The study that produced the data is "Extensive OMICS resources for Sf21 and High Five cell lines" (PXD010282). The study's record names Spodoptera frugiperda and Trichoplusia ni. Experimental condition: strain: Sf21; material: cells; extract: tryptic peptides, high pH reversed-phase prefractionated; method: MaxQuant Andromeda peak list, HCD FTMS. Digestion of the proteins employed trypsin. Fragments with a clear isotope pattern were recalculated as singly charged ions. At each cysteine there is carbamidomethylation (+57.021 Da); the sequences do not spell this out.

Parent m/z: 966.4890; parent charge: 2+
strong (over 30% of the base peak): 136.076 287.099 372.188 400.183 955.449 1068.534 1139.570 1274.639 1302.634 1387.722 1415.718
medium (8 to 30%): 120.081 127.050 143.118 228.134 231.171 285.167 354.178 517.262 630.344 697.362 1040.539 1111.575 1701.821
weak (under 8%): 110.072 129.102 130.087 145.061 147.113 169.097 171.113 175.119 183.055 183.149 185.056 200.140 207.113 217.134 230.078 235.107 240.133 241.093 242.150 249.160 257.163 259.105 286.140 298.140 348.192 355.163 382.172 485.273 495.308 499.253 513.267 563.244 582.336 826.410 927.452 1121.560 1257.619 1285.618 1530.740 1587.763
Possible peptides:
1. RQPLSDEEIAYIN[+0.9840]GGGIV - secure, 99%
Modified residues: deamidation on N13
Chemical formula: C84H134N22O30
Calculated mass: 1930.9636 Da
Matched intensity: 74%
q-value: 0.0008
Assignments: 231.171 -> y2, 517.262 -> y6, 630.344 -> y7, 285.167 -> b2, 495.308 -> b4, 582.336 -> b5, 697.362 -> b6, 826.410 -> b7, 955.449 -> b8, 1068.534 -> b9, 1139.570 -> b10, 1302.634 -> b11, 1415.718 -> b12, 1530.740 -> b13, 1587.763 -> b14, 1701.821 -> b16, 1121.560 -> b10-H2O, 1285.618 -> b11-NH3, 927.452 -> a8, 1040.539 -> a9, 1111.575 -> a10, 1274.639 -> a11, 1387.722 -> a12, 143.118 -> GI-CO internal, 171.113 -> GI internal, 207.113 -> AY-CO internal, 228.134 -> GGI internal, 230.078 -> N[+0.9840]GG internal, 235.107 -> AY internal, 286.140 -> IN[+0.9840]G internal, 287.099 -> N[+0.9840]GGG internal, 348.192 -> IAY internal, 136.076 -> imm Y